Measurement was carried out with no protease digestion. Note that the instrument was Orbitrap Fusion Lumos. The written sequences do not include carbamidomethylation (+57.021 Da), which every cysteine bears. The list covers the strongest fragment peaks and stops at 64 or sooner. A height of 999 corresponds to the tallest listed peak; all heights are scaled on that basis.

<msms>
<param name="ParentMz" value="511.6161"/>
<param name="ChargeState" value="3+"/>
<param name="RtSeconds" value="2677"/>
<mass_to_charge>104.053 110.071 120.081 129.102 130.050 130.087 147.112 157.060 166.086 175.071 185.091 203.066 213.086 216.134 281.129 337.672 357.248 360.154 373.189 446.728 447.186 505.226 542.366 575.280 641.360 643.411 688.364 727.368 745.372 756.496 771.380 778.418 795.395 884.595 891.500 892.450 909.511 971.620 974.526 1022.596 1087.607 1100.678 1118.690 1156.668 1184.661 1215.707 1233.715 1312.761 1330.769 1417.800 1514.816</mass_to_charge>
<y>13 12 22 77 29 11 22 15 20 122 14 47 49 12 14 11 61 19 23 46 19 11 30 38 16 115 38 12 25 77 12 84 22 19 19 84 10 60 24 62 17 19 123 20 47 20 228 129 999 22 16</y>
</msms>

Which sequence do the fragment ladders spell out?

The precursor's neutral mass is 1531.826 Da, given m/z 511.6161 and charge 3+.

In the y series, reading runs from the C-terminus and begins at water plus a proton (19.018):
y1 147.112: +128.094 = K
y3 357.248: +210.136 = possibly L/I + P
y5 542.366: +185.118 = possibly G + K
y6 643.411: +101.045 = T
y7 756.496: +113.085 = L/I
y8 884.595: +128.099 = K
y9 971.620: +87.025 = S
y10 1118.690: +147.070 = F
y11 1233.715: +115.025 = D
y12 1330.769: +97.054 = P
y13 1417.800: +87.031 = S
Going from the last y ion to the whole peptide (MH+): 115.03 = D

Together the steps give DSPDFSKLT<gap 185.118><gap 210.136>K, with each open stretch written as its mass. Leu and Ile weigh the same, so both are written L.

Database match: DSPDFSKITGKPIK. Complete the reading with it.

GK weighs 185.116, for the gap of 185.118.
PI weighs 210.137, for the gap of 210.136.
The peptide's calculated mass is 1531.825 Da.

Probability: 99%
Explained peaks:
147.11: y1 +K
357.25: y3 +PI
542.37: y5 +GK
643.41: y6 +T
756.50: y7 +I
884.60: y8 +K
971.62: y9 +S
1118.69: y10 +F
1233.72: y11 +D
1330.77: y12 +P
1417.80: y13 +S
203.07: b2 +DS
129.10: y1-H2O
130.09: y1-NH3
1100.68: y10-H2O
1215.71: y11-H2O
1312.76: y12-H2O
175.07: a2
185.09: internal-SP
213.09: internal-PD
216.13: internal-SK
360.15: internal-PDF
447.19: internal-SPDF
575.28: internal-PDFSK
688.36: internal-PDFSKI
120.08: imm F